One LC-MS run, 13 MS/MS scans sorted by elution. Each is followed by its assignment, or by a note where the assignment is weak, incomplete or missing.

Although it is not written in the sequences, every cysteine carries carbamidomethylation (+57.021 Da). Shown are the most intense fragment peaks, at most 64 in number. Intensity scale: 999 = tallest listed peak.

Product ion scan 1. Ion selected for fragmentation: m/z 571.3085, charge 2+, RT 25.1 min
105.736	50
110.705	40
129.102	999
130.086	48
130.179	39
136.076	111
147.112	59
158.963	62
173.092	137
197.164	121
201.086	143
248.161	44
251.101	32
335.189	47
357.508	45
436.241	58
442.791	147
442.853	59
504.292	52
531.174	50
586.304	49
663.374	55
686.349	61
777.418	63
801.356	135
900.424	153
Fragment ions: 147.11 = y1, 248.16 = y2, 335.19 = y3, 436.24 = y4, 686.35 = y6, 801.36 = y7, 900.42 = y8, 129.10 = y1-H2O, 130.09 = y1-NH3, 136.08 = Imm-Y
Peptide call: KIVDYSTSTK [99%]
Calculated monoisotopic mass: 1140.6027 Da
Explained intensity: 60%
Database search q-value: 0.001
Protein: Tetratricopeptide repeat protein (HMPREF9195_02016, A0AA87TFR2)

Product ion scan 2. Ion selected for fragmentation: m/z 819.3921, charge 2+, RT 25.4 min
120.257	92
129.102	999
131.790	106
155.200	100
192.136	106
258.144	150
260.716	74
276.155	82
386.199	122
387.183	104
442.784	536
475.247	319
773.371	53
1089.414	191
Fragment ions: 276.16 = y2, 475.25 = y4, 129.10 = y1-H2O, 258.14 = y2-H2O, 386.20 = y3-H2O, 387.18 = y3-NH3
Peptide call: KNYESNNLAEAQEK [60%]

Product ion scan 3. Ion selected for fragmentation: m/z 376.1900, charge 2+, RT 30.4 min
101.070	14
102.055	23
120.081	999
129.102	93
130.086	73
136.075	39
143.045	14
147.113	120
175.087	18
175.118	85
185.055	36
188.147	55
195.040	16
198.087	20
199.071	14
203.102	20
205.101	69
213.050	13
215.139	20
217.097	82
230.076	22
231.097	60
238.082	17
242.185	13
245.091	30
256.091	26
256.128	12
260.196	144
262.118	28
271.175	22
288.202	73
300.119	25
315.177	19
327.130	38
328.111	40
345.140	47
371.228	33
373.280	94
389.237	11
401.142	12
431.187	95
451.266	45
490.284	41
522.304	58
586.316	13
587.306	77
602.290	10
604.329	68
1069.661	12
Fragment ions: 175.12 = y1, 451.27 = y3, 522.30 = y4, 230.08 = b3, 136.08 = Imm-Y
Peptide call: DGGAIYR [70%] or DGGAYIR [5%]
Two adjacent residues could be the other way round.

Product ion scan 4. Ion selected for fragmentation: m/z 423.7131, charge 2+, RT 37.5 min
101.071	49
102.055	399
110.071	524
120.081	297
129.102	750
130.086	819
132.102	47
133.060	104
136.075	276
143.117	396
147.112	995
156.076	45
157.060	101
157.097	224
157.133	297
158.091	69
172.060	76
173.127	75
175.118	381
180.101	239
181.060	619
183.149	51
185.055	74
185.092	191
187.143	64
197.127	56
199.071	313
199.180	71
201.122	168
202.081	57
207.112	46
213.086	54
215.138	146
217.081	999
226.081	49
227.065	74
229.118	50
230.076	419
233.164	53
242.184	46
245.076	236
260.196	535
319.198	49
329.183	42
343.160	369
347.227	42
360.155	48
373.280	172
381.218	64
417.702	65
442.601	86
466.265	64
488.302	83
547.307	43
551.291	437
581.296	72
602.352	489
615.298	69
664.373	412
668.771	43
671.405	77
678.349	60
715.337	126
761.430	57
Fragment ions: 147.11 = y1, 260.20 = y2, 373.28 = y3, 488.30 = y4, 602.35 = y5, 245.08 = b2, 129.10 = y1-H2O, 130.09 = y1-NH3, 242.18 = y2-H2O, 227.07 = b2-H2O, 217.08 = a2, 343.16 = int. NDL, 102.06 = Imm-E
Peptide call: DENDLLK [99%]
Calculated monoisotopic mass: 845.4131 Da
Explained intensity: 44%
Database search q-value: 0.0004
Protein: Cell division protein ZapB (HMPREF9195_00958, A0AA87NSJ2)

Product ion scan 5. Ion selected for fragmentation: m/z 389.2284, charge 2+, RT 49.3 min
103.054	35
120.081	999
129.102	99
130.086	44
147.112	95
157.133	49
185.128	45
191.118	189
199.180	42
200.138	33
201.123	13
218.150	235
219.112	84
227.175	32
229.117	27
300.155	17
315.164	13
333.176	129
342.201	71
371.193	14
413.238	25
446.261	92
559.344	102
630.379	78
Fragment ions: 147.11 = y1, 218.15 = y2, 333.18 = y3, 446.26 = y4, 559.34 = y5, 630.38 = y6, 219.11 = b2, 129.10 = y1-H2O, 130.09 = y1-NH3, 200.14 = y2-H2O, 201.12 = y2-NH3, 315.16 = y3-H2O, 191.12 = a2, 157.13 = int. AL-CO, 185.13 = int. AL, 199.18 = int. LL-CO, 227.18 = int. LL, 229.12 = int. LD, 300.16 = int. LDA, 342.20 = int. LLD, 413.24 = int. ALLD, 120.08 = Imm-F
Peptide call: FALLDAK [99%]
Calculated monoisotopic mass: 776.4432 Da
Explained intensity: 98%
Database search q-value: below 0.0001
Protein: Flagellar assembly factor FliW (fliW, A0AA87THM8)

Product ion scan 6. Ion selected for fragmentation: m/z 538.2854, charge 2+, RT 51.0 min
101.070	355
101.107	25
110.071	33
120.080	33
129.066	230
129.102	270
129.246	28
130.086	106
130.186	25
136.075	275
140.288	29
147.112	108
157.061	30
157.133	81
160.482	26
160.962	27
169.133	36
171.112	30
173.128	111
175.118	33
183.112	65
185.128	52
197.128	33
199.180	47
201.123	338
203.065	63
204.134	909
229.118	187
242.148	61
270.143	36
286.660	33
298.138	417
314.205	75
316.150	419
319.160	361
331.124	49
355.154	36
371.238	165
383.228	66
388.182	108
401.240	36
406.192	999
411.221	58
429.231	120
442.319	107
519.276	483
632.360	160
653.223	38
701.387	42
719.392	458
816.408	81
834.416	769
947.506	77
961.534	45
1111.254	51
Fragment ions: 147.11 = y1, 204.13 = y2, 319.16 = y3, 406.19 = y4, 519.28 = y5, 632.36 = y6, 719.39 = y7, 834.42 = y8, 947.51 = y9, 129.07 = b2, 242.15 = b3, 129.10 = y1-H2O, 130.09 = y1-NH3, 388.18 = y4-H2O, 701.39 = y7-H2O, 816.41 = y8-H2O, 101.07 = a2, 157.13 = int. AI-CO, 173.13 = int. SL-CO, 183.11 = int. SL-H2O, 185.13 = int. AI, 201.12 = int. SL, 203.07 = int. DS, 229.12 = int. ID, 298.14 = int. IDS-H2O, 314.21 = int. SLI, 316.15 = int. IDS, 401.24 = int. SLIS, 429.23 = int. IDSL, 101.11 = Imm-K
Peptide call: GAIDSLISDGK [99%]
Calculated monoisotopic mass: 1074.5557 Da
Explained intensity: 85%
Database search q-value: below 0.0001
Protein: Peptidase Do (HMPREF9195_00535, A0AA87NSB3)

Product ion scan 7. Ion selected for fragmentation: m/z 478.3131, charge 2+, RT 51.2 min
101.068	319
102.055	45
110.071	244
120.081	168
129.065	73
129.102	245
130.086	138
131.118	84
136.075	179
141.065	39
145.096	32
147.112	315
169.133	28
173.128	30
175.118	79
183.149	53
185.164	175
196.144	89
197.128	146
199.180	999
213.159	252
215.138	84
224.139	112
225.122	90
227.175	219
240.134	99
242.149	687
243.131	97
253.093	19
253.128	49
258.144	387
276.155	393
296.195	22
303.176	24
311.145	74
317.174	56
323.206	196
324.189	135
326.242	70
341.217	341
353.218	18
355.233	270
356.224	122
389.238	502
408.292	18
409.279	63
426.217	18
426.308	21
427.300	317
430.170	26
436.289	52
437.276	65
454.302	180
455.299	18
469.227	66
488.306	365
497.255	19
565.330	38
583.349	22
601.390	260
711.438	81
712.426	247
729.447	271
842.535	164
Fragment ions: 147.11 = y1, 276.16 = y2, 389.24 = y3, 488.31 = y4, 601.39 = y5, 729.45 = y6, 842.54 = y7, 227.18 = b2, 355.23 = b3, 129.10 = y1-H2O, 130.09 = y1-NH3, 258.14 = y2-H2O, 711.44 = y6-H2O, 712.43 = y6-NH3, 356.22 = y6-H2O²⁺, 199.18 = a2, 185.16 = int. IV-CO, 213.16 = int. IV, 215.14 = int. IE-CO, 225.12 = int. IE-H2O, 242.15 = int. LQ, 243.13 = int. IE, 326.24 = int. IVI, 341.22 = int. QIV, 454.30 = int. LQIV, 102.06 = Imm-E
Peptide call: ILQIVIEK [99%]
Calculated monoisotopic mass: 954.6114 Da
Explained intensity: 69%
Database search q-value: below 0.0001
Protein: Uncharacterized protein (HMPREF9195_00920, A0AA87NTH5)

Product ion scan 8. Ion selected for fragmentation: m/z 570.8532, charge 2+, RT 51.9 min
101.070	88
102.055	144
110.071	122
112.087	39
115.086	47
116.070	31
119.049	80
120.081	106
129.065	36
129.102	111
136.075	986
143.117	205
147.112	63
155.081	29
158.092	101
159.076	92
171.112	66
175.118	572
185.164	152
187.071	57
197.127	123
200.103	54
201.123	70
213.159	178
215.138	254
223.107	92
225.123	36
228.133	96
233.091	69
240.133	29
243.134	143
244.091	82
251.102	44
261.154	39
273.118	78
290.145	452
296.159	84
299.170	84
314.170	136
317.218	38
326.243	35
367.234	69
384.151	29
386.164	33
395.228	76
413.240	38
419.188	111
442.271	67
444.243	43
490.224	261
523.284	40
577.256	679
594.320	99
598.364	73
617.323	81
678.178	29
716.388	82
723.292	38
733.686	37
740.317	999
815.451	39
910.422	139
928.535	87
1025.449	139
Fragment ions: 147.11 = y1, 317.22 = y3, 617.32 = y7, 716.39 = y8, 815.45 = y9, 928.54 = y10, 213.16 = b2, 326.24 = b3, 129.10 = y1-H2O, 185.16 = a2, 102.06 = Imm-E
Peptide call: IVLVVGGGEGLK [90%]
Calculated monoisotopic mass: 1139.6914 Da
Explained intensity: 12%
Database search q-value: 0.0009
Protein: Glycosyl transferase family 28 C-terminal domain-containing protein (HMPREF9195_00512, A0AA87THA9)

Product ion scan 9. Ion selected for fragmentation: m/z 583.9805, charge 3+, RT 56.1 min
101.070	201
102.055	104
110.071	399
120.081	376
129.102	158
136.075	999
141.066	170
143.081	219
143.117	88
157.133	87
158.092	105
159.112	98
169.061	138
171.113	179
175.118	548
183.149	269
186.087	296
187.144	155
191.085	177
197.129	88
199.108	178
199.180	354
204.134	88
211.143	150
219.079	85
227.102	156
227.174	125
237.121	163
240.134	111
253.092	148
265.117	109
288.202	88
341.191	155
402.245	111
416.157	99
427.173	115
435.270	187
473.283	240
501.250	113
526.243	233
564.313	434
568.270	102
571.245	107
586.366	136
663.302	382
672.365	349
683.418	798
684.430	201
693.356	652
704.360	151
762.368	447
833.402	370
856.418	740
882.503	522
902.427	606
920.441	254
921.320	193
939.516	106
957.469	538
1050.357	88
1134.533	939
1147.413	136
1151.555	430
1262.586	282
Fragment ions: 175.12 = y1, 288.20 = y2, 402.25 = y4, 473.28 = y5, 586.37 = y6, 683.42 = y7, 158.09 = y1-NH3, 227.10 = b2-NH3, 186.09 = int. AGG, 120.08 = Imm-F, 136.08 = Imm-Y
Peptide call: KDYFNTNIAPLAGGIR [90%]
Calculated monoisotopic mass: 1748.9210 Da
Explained intensity: 23%
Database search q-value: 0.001
Protein: IPT/TIG domain-containing protein (HMPREF9195_01862, A0AA87TFZ8)
Likely interfering peptide: SMAHVHVASVDQLTYEEFIR, 4+, precursor 583.79. Ions: 219.08 = b2, 427.17 = b4, 435.27 = y3, 526.24 = b5, 564.31 = y4, 663.30 = b6, 693.36 = y5, 762.37 = b7, 833.40 = b8, 856.42 = y6, 920.44 = b9, 957.47 = y7, 1134.53 = b11, 1262.59 = b12

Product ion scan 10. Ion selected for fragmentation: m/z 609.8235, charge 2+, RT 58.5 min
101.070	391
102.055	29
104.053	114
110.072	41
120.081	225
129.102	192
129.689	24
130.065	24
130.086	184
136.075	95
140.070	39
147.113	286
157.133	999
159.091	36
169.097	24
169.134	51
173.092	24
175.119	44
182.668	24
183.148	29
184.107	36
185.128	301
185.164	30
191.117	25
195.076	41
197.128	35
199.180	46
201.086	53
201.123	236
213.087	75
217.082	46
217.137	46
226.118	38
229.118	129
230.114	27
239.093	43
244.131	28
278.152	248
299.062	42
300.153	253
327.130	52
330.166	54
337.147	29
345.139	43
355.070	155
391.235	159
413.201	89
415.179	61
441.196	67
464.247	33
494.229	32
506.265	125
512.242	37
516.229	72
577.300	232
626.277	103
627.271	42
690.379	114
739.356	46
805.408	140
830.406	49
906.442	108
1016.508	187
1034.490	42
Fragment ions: 147.11 = y1, 278.15 = y2, 391.24 = y3, 506.27 = y4, 577.30 = y5, 690.38 = y6, 805.41 = y7, 906.44 = y8, 185.13 = b2, 129.10 = y1-H2O, 130.09 = y1-NH3, 1016.51 = y9-H2O, 512.24 = b5-NH3, 157.13 = a2, 201.12 = int. DI-CO, 217.08 = int. TD, 229.12 = int. DI, 230.11 = int. QT, 300.15 = int. DIA, 327.13 = int. QTD-H2O, 330.17 = int. TDI, 345.14 = int. QTD, 415.18 = int. DIAD, 101.07 = Imm-Q, 104.05 = Imm-M
Peptide call: AIQTDIADIMK [99%]
Calculated monoisotopic mass: 1217.6326 Da
Explained intensity: 70%
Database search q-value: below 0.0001
Protein: Isoprenyl transferase (HMPREF9195_01893, A0AA87TG07)

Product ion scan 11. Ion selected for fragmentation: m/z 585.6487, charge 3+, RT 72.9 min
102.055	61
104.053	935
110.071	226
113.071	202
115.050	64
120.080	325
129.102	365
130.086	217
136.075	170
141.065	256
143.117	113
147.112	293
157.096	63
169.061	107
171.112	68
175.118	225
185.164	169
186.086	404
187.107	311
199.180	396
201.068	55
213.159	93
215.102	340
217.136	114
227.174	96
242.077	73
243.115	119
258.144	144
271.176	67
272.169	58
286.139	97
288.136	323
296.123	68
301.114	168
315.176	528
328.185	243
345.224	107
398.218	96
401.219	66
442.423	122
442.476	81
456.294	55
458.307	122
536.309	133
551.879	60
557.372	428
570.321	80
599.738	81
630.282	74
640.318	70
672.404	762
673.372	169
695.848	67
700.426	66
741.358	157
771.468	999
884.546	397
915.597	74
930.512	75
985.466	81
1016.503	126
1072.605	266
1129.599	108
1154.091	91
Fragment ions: 147.11 = y1, 536.31 = y4, 673.37 = y5, 1016.50 = y8, 1129.60 = y9, 186.09 = b2, 301.11 = b3, 129.10 = y1-H2O, 130.09 = y1-NH3, 258.14 = y2-H2O, 328.19 = y5-H2O²⁺, 169.06 = b2-NH3, 286.14 = int. ADV, 398.22 = int. IHF, 102.06 = Imm-E, 110.07 = Imm-H, 120.08 = Imm-F
Peptide call: NADVLLLDDIHFLEK [99%]
Calculated monoisotopic mass: 1753.9251 Da
Explained intensity: 26%
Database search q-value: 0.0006
Protein: Chromosomal replication initiator protein DnaA (dnaA, A0AA87TF78)

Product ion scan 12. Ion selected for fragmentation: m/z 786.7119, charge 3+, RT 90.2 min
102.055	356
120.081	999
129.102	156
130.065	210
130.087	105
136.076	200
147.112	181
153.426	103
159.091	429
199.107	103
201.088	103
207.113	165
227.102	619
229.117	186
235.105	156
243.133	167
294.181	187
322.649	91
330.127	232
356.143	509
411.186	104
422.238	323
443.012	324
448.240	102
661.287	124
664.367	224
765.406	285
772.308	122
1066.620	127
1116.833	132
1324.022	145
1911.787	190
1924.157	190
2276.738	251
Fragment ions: 147.11 = y1, 294.18 = y2, 422.24 = y4, 664.37 = y6, 765.41 = y7, 201.09 = b2, 330.13 = b3, 129.10 = y1-H2O, 130.09 = y1-NH3, 411.19 = b4-H2O, 102.06 = a1, 199.11 = int. PE-CO, 207.11 = int. SF-CO, 227.10 = int. PE, 229.12 = int. EV, 235.11 = int. SF, 243.13 = int. LE, 356.14 = int. PEE, 120.08 = Imm-F, 159.09 = Imm-W
Peptide call: EAEVESFIPEEFWTLEGAFK [90%]
Calculated monoisotopic mass: 2357.1103 Da
Explained intensity: 71%
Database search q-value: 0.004
Protein: DNA topoisomerase 1 (topA, A0AA87NPK7)

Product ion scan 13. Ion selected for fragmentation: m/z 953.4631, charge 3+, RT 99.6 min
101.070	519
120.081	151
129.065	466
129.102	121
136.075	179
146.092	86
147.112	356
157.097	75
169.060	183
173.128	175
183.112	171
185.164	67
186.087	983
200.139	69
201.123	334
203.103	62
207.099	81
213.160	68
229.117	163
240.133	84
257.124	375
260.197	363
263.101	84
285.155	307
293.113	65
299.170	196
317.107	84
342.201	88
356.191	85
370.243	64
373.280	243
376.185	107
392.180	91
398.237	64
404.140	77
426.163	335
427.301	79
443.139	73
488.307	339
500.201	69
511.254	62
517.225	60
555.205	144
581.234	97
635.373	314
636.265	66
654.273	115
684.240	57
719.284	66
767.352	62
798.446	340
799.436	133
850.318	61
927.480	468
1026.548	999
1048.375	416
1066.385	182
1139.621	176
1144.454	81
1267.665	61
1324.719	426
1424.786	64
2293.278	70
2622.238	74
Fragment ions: 147.11 = y1, 260.20 = y2, 373.28 = y3, 488.31 = y4, 635.37 = y5, 798.45 = y6, 927.48 = y7, 1026.55 = y8, 1139.62 = y9, 1324.72 = y11, 201.12 = b2, 517.23 = b5, 719.28 = b7, 850.32 = b8, 129.10 = y1-H2O, 183.11 = b2-H2O, 500.20 = b5-NH3, 173.13 = a2, 129.07 = int. AG, 157.10 = int. VG, 185.16 = int. IV-CO, 186.09 = int. GQ, 213.16 = int. IV, 229.12 = int. VE, 257.12 = int. AGQ, 263.10 = int. FD, 285.16 = int. GQV, 293.11 = int. EY, 299.17 = int. GQI, 317.11 = int. SND, 342.20 = int. IVE, 356.19 = int. AGQV, 376.19 = int. FDI, 392.18 = int. VEY, 398.24 = int. VGQI, 404.14 = int. SSND, 426.16 = int. YFD, 555.21 = int. EYFD, 101.07 = Imm-Q, 120.08 = Imm-F, 136.08 = Imm-Y
Peptide call: LSSNDSDMESIAGQVGQIVEYFDILK [99%]
Calculated monoisotopic mass: 2857.3692 Da
Explained intensity: 81%
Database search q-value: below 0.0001
Protein: Glutamyl-tRNA(Gln) amidotransferase subunit C (HMPREF9195_01857, A0AA87NTK6)

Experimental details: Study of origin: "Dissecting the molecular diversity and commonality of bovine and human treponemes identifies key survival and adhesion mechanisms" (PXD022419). Sample conditions: material: cell pellet. Digestion enzyme: trypsin. The data come from Q Exactive.